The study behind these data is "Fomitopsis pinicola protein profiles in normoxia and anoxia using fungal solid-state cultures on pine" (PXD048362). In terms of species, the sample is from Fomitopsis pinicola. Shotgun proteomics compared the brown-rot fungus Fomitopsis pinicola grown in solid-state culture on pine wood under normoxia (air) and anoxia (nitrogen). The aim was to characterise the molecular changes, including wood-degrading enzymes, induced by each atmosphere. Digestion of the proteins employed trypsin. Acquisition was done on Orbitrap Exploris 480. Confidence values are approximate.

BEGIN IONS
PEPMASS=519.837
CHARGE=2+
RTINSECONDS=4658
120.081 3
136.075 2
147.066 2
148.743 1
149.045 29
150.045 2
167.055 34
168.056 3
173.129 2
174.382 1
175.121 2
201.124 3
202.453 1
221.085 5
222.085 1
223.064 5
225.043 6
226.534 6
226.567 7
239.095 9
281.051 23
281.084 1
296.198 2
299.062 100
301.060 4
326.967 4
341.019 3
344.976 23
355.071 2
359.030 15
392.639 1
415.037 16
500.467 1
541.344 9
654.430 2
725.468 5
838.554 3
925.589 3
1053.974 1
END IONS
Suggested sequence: ISLAIPGLVR - 0.90
Mods: none | Formula: C48H87N13O12 | Theoretical neutral mass: 1037.6597 Da | Observed mass: 1037.659 Da
Fragment ions:
175.121	y1 +R
541.344	y5
654.430	y6 +I
725.468	y7 +A
838.554	y8 +L
925.589	y9 +S
201.124	b2 +IS
296.198	b3-H2O
173.129	a2